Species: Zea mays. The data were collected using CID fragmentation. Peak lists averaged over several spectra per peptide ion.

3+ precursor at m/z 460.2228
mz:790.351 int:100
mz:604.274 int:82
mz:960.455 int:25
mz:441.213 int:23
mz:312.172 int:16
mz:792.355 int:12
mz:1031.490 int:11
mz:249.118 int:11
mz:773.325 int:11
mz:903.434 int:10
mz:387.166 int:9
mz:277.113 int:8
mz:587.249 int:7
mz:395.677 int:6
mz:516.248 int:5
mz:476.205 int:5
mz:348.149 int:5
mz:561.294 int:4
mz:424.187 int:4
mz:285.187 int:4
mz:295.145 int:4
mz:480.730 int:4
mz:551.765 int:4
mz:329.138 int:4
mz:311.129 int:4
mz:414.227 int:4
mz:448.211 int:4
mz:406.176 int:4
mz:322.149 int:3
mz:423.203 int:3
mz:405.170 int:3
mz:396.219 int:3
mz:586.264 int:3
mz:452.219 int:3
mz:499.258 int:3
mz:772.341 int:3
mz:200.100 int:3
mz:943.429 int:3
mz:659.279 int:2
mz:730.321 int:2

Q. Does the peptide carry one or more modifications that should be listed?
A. Negative.

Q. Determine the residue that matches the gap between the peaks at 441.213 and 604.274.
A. The gap equals 163.061 and corresponds to tyrosine (Y), which has a residue mass of 163.063.

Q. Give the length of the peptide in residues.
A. 11 residues in total.

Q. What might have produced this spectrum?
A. FEAAGIWYEHR
Posterior probability: 99%

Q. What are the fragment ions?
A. 200.10 -> internal AAG, 249.12 -> a2, 277.11 -> b2, 295.15 -> y2-17, 312.17 -> y2, 329.14 -> internal EAAG, 348.15 -> b3, 387.17 -> y5-17^2, 395.68 -> y5^2, 423.20 -> y3-18, 424.19 -> y3-17, 441.21 -> y3, 448.21 -> a5, 452.22 -> y6^2, 476.21 -> b5, 480.73 -> y7^2, 516.25 -> y8^2, 551.77 -> y9^2, 586.26 -> y4-18, 587.25 -> y4-17, 604.27 -> y4, 772.34 -> y5-18, 773.33 -> y5-17, 790.35 -> y5, 903.43 -> y6, 943.43 -> y7-17, 960.46 -> y7, 1031.49 -> y8

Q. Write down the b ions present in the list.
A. b2, b3 and b5.

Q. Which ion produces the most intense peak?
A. That's y5 at m/z 790.351, in other words the last 5 residues (WYEHR), charge 1+.

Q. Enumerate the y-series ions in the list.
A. y2, y3, y4, y5, y6, y7, y8 and y9.